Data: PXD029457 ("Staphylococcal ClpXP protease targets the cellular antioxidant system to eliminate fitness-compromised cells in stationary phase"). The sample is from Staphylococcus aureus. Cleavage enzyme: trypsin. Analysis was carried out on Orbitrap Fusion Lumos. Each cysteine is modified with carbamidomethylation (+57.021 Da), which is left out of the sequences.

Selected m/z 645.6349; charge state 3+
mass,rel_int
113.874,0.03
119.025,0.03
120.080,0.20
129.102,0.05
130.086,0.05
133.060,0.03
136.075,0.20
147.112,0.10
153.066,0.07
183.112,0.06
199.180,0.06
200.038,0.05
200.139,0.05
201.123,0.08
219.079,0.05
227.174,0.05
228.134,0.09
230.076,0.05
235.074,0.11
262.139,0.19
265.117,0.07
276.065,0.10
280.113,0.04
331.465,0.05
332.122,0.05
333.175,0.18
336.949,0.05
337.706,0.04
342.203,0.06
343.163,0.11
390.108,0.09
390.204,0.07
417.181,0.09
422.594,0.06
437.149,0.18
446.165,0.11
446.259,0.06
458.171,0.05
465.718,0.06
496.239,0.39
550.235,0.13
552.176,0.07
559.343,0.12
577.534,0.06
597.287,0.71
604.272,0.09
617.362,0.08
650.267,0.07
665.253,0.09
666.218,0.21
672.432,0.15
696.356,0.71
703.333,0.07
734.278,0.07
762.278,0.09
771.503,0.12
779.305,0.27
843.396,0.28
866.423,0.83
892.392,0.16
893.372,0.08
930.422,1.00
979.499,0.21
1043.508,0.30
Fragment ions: y1 +K at 147.112, y2 +D at 262.139, y3 +A at 333.175, y4 +Y at 496.239, y5 +T at 597.287, y6 +V at 696.356, y7 +M[Oxidation] at 843.396, y8 +S at 930.422, y8 2+ at 465.718, y9 +L at 1043.508, b2 +IN at 228.134, b3 +D at 343.163, b5 +CF at 650.267, b6 +E at 779.305, b7 +L at 892.392, y1-H2O at 129.102, y1-NH3 at 130.086, y8-CH4SO at 866.423, b6-NH3 at 762.278, a2 at 200.139, internal-LS-H2O at 183.112, internal-LL-CO at 199.180, internal-LS at 201.123, internal-LL at 227.174, internal-ND at 230.076, internal-SM[Oxidation] at 235.074, internal-TY at 265.117, internal-DC at 276.065, internal-NDC at 390.108, internal-FEL at 390.204, internal-CFE at 437.149, internal-CFEL at 550.235, internal-DCFE at 552.176, F immonium at 120.080, Y immonium at 136.075
Best candidate: INDCFELLSM[Oxidation]VTYADK
Estimated confidence: 99%
Close rivals: n/a
Modifications: oxidation on M10 | Formula: C84H131N19O29S2 | Theoretical neutral mass: 1933.8802 Da | Precursor error: +1.4 ppm | Share of listed intensity explained: 76% | Cleavages seen: 13 of 15 | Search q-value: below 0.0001 | Precursor neutral mass: 1933.883 Da | Stretches of unproven order: I1-N2, C4-F5